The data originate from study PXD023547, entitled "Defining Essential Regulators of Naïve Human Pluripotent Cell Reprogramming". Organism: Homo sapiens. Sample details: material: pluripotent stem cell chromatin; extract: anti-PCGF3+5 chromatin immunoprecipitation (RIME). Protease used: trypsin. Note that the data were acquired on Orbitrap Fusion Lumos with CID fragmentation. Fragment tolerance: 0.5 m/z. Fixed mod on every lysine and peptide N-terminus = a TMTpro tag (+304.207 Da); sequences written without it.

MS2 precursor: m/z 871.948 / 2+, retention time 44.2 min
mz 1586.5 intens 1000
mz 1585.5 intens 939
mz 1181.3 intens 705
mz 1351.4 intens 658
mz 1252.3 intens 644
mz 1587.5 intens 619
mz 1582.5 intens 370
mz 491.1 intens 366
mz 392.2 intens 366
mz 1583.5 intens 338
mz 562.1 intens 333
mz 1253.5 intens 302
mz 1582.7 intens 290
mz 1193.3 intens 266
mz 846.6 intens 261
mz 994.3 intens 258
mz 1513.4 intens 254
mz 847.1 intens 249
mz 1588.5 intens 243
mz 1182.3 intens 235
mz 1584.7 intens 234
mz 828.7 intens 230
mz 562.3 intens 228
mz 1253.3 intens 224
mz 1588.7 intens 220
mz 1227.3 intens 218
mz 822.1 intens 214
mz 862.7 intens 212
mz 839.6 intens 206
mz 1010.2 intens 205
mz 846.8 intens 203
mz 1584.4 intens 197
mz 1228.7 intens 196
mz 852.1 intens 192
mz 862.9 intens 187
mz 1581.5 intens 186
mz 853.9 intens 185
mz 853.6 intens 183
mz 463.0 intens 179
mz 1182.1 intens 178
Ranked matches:
  SVAGGGGGFGAAGGFGGR [fair, 80%]
Peak assignments: [(1010.2, "y(12)"), (1181.3, "y(15)"), (1252.3, "y(16)"), (1351.4, "y(17)"), (392.2, "b(1)"), (491.1, "b(2)"), (562.1, "b(3)"), (994.3, "b(9)"), (1193.3, "b(12)"), (463.0, "a(2)"), (862.7, "precursor-H2O++"), (1182.1, "y(15) 13C"), (1253.3, "y(16) 13C")]